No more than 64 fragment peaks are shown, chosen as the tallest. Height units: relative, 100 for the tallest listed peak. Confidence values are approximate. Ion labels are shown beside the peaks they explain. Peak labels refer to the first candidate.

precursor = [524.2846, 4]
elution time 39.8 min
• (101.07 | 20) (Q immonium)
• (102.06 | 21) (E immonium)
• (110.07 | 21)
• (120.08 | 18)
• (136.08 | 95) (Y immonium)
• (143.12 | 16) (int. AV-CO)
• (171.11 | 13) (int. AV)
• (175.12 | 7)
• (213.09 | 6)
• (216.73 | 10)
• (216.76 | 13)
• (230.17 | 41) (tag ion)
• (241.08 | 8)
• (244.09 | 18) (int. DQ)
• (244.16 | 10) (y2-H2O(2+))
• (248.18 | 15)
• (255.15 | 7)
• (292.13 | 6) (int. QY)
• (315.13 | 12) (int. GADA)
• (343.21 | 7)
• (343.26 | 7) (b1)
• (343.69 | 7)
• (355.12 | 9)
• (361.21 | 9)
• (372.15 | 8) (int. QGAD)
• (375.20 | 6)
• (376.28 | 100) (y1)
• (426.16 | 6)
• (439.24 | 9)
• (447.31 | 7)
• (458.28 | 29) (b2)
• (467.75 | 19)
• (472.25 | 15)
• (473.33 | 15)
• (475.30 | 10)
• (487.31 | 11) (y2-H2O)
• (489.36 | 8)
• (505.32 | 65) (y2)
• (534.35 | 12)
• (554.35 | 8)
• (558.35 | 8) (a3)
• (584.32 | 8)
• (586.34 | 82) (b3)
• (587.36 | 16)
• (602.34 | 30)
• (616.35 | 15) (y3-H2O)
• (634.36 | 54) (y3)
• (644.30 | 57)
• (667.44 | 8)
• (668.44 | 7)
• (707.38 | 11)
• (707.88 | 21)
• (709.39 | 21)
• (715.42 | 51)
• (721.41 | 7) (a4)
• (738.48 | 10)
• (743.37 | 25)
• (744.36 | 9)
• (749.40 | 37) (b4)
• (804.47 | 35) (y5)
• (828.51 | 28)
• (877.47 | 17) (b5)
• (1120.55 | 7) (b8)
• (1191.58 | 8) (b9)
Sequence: [TMT6plex]-IDQYQGADAVGLEEK[TMT6plex] [0.99]
Modified residues: a TMT 6/10/11-plex tag on the N-terminus and a TMT 6/10/11-plex tag on K15 | Theoretical neutral mass: 2093.1046 Da | Precursor error: +2.2 ppm | Cleavages seen: 11 of 14 | Precursor neutral mass: 2093.109 Da

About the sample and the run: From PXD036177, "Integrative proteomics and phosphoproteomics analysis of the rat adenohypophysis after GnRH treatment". The analysed material came from Rattus norvegicus. The sample: material: adenohypophysis; multiplexed conditions: negative control and GnRH (gonadorelin) treated. Cleavage enzyme: trypsin. The fragmentation method was HCD, and the measurements were made on Q Exactive HF.